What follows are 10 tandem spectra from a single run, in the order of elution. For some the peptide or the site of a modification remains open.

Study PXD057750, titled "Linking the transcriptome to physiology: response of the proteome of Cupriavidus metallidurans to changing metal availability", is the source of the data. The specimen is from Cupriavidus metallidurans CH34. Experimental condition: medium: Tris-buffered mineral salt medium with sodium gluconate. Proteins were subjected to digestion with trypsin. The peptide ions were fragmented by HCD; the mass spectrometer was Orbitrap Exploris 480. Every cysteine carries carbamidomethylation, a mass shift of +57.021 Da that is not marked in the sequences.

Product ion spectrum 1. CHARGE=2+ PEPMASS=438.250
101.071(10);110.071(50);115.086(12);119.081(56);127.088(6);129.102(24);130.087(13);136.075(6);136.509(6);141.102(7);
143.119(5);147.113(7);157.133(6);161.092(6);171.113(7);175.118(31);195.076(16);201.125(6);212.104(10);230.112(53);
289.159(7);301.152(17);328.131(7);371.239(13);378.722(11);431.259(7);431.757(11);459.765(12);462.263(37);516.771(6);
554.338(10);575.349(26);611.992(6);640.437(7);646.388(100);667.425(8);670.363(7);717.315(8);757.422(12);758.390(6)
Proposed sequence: TQAISSIR
Reliability: 0.75
What each peak is: 646.39: y6 | 230.11: b2 | 462.26: y4 | 175.12: y1 | 575.35: y5 | 301.15: b3 | 757.42: y7-NH3 | 378.72: y7-H2O++ | 212.10: b2-H2O | 101.07: imm Q | 201.13: int IS

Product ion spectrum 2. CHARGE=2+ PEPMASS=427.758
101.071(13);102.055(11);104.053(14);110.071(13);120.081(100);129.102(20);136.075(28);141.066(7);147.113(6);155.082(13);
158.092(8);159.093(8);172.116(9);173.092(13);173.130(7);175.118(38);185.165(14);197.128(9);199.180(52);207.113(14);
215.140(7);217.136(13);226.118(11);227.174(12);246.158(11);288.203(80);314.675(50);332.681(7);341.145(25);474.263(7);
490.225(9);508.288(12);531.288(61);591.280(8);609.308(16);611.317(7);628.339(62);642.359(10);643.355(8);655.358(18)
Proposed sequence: LLPGADLR
Reliability: 0.85
Calculated monoisotopic mass: 853.5022 Da
Species: Cupriavidus metallidurans
Order taken from the database: A5-D6
What each peak is: 288.20: y2 | 628.34: y6 | 531.29: y5 | 199.18: a2 | 314.68: y6++ | 175.12: y1 | 341.15: int PGAD | 155.08: int PG | 227.17: b2 | 226.12: int PGA | 158.09: y1-NH3 | 474.26: y4 | 611.32: y6-NH3

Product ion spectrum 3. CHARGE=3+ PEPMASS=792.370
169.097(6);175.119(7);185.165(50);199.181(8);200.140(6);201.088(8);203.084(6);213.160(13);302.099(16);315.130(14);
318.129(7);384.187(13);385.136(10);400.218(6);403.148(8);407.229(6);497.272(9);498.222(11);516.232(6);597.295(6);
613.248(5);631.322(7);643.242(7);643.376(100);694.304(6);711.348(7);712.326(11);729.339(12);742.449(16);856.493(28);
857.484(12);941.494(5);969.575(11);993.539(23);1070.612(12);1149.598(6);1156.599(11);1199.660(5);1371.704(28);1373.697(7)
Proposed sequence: no confident match

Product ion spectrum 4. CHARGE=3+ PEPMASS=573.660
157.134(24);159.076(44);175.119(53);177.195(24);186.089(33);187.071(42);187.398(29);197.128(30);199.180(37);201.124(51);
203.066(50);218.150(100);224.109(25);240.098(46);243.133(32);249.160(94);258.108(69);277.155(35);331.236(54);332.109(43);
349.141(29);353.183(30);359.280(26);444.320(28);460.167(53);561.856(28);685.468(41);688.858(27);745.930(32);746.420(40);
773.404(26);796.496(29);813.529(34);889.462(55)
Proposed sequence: LYEGTTQIQQLIIAK
Reliability: 0.90
Calculated monoisotopic mass: 1717.9614 Da
Species: Cupriavidus metallidurans
Order taken from the database: L1-Y2, E3-I8, Q10-L11, A14-K15
What each peak is: 218.15: y2 | 249.16: a2 | 331.24: y3 | 201.12: y2-NH3 | 685.47: y6 | 277.16: b2 | 813.53: y7 | 796.50: y7-NH3 | 444.32: y4

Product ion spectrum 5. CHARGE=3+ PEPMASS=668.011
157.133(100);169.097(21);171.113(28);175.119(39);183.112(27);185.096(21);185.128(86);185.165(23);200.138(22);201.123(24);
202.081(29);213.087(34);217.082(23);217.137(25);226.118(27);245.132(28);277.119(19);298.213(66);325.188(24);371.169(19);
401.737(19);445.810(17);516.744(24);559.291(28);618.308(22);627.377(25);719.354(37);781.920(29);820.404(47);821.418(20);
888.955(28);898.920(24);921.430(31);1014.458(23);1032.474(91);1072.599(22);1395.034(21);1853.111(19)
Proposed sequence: ALLMISNLNPDTTEDQVK
Reliability: 0.90
Calculated monoisotopic mass: 2001.0089 Da
Species: Cupriavidus metallidurans
Order taken from the database: A1-L2, M4-N9, P10-D11, D15-K18
What each peak is: 157.13: a2 | 1032.47: y9 | 185.13: b2 | 298.21: b3 | 820.40: y7 | 719.35: y6 | 213.09: int PD | 202.08: int SN | 245.13: y4++ | 183.11: int IS-H2O | 201.12: int IS | 516.74: y9++ | 325.19: int LNP | 217.08: int DT | 1014.46: y9-H2O | 618.31: y5

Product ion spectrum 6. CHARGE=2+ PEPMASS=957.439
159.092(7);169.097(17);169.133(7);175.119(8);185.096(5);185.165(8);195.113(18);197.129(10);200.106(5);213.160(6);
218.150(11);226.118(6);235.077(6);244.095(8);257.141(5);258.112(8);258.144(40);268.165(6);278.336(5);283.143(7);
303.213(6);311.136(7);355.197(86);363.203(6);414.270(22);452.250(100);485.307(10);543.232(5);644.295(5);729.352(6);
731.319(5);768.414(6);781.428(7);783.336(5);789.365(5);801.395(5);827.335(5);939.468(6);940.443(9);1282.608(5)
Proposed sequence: YFFGDGADQAAGYVPPPAA
Reliability: 0.60
What each peak is: 452.25: y5 | 355.20: y4 | 258.14: y3 | 195.11: int PP | 169.10: int PA | 197.13: int VP | 244.10: int DQ | 311.14: b2 | 283.14: a2 | 169.13: int VP-CO | 363.20: int PPPA

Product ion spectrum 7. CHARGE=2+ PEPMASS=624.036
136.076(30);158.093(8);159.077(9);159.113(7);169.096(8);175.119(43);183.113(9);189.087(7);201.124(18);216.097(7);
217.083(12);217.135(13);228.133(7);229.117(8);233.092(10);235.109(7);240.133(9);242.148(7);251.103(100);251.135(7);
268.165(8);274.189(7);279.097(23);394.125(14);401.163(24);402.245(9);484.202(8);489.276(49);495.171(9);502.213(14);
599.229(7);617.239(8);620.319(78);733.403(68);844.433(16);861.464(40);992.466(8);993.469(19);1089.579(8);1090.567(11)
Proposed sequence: unassigned

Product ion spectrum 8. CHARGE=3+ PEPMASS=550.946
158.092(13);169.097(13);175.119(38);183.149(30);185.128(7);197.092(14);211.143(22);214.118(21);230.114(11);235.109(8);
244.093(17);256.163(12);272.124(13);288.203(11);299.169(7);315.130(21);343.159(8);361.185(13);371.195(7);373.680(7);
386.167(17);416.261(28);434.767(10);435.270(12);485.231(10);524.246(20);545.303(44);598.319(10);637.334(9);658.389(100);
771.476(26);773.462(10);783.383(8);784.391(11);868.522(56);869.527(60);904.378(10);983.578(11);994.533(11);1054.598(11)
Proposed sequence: unidentified

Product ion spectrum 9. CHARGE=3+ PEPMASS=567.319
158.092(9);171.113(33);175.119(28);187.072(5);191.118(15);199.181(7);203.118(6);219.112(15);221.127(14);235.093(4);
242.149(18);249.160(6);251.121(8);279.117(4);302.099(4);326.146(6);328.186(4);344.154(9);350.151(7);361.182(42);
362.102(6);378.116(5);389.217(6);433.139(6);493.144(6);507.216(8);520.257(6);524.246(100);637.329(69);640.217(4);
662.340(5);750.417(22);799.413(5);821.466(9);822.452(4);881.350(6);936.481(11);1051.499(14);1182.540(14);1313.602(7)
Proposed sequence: SIADHLSILTDVFLR
Reliability: 0.35
What each peak is: 524.25: b5 | 637.33: b6 | 175.12: y1 | 750.42: y6 | 158.09: y1-NH3 | 187.07: int AD
Likely co-fragmented peptide: AVAFMMDDALLYGER (3+, m/z 567.94): 171.11: b2 | 242.15: b3 | 361.18: y3 | 389.22: b4 | 520.26: b5 | 881.35: b8 | 936.48: y8 | 1051.50: y9 | 1182.54: y10

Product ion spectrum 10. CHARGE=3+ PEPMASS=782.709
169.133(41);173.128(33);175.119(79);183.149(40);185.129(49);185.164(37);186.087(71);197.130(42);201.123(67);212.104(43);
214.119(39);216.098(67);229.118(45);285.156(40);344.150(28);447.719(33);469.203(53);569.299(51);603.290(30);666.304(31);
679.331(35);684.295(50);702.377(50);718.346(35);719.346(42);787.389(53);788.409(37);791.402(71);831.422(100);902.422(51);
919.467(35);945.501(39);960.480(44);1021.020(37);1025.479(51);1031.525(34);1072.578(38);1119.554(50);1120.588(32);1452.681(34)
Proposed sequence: TNPAGENPLMMASLQGELDMVK
Reliability: 0.90
Calculated monoisotopic mass: 2345.1065 Da
Species: Cupriavidus metallidurans
Order taken from the database: T1-N2, P3-N7, P8-L9, M11-A12, S13-L14, G16-K22
What each peak is: 791.40: y7 | 216.10: b2 | 469.20: int PAGEN | 1025.48: b10 | 902.42: y8-NH3 | 1119.55: y10 | 684.30: b7 | 285.16: a3 | 718.35: y13-NH3++ | 919.47: y8 | 1452.68: y13